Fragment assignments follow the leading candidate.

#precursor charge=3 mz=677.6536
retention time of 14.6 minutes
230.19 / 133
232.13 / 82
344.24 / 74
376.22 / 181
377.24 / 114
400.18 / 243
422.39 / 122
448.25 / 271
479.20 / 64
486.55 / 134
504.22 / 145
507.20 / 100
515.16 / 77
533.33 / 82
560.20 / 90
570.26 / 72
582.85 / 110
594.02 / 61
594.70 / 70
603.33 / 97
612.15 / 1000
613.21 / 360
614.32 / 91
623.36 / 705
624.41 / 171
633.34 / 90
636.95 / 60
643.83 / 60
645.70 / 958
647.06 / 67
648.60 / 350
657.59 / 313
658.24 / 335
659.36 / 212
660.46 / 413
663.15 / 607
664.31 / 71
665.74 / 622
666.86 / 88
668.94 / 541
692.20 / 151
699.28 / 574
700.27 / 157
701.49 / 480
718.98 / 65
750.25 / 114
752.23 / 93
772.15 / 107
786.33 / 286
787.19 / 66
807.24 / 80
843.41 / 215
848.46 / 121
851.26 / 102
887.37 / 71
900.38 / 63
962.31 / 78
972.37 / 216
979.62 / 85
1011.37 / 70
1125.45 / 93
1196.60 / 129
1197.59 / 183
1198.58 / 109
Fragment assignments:
m/z 232.13: y2 +GR
m/z 400.18: y4 +PA
m/z 515.16: y5 +D
m/z 612.15: y6 +P
m/z 699.28: y7 +S
m/z 786.33: y8 +S
m/z 887.37: y9 +T
m/z 594.70: y12^2+ +EGD
m/z 658.24: b4
m/z 843.41: b7 +GGA
m/z 972.37: b8 +E
m/z 623.36: b11^2+ +GDT
m/z 900.38: b17^2+
m/z 1011.37: b9-18
m/z 701.49: b13-18^2+
m/z 807.24: b15-18^2+
m/z 613.21: y6 M+1
m/z 700.27: y7 M+1
m/z 787.19: y8 M+1
First choice: [TMT6plex]-GEELGGAEGDTSSPDPAGR - 0.99
Matched intensity: 39% | Source protein: Capping protein, Arp2/3 and myosin-I linker protein 2 (CARMIL2, Q6F5E8) | Protein positions: 1145-1163 | Neutral mass: 2029.939 Da

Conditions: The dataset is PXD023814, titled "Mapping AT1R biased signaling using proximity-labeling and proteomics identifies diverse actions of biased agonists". The origin of the sample is Homo sapiens. Sample conditions: material: cells (streptavidin-enriched proximity-labeled proteins); genotype: doxycycline-inducible AT1R-APEX overexpression; extract: biotin-streptavidin enrichment; method: TMT multiplexed labeling, Orbitrap. Digestion protease: trypsin. Spectra were acquired by CID fragmentation. Fragment m/z values are accurate only to about 0.5.